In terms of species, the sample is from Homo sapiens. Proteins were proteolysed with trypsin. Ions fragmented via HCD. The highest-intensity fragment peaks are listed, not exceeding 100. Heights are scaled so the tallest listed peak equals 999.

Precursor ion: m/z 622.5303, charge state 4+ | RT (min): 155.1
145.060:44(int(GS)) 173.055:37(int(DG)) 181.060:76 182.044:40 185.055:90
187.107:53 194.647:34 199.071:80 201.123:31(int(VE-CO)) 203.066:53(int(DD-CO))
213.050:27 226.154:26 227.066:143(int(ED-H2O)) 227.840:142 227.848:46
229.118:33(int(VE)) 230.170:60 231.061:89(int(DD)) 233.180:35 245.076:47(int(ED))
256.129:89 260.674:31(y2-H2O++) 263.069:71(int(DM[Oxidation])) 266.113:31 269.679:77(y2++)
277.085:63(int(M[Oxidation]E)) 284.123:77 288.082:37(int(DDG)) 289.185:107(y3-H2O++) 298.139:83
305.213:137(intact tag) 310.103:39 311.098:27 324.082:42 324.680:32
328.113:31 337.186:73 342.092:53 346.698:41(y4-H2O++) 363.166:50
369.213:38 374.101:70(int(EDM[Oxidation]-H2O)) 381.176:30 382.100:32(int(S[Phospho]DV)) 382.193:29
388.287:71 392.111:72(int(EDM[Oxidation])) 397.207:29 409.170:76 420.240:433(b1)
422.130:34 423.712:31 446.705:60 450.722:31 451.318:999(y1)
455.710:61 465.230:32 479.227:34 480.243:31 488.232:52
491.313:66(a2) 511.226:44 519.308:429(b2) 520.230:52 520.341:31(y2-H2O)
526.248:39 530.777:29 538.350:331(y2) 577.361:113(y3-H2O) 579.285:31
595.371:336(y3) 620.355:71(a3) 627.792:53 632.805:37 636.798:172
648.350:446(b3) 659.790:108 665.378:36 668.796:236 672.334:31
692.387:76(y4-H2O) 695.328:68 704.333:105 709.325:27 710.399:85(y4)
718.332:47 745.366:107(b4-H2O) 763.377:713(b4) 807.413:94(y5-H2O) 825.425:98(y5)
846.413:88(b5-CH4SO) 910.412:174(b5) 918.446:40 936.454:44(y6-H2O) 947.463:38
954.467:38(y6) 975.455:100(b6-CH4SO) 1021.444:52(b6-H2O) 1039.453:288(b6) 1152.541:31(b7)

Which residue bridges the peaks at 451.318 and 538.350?
The residue mass of serine (S) is 87.032, which matches the gap of 87.032.

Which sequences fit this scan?
[TMTpro]-DVEDM[Oxidation]ELS[Phospho]DVEDDGSK[TMTpro], very high, 99%

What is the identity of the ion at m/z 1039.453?
mz=1039.453; ion=b6; description=the first 6 residues (DVEDME), charge 1+

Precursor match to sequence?
Theory gives m/z 622.5299; the error is then +0.7 ppm.

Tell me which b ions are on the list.
b1, b2, b3, b4, b5, b6 and b7.

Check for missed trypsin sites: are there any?
There are none.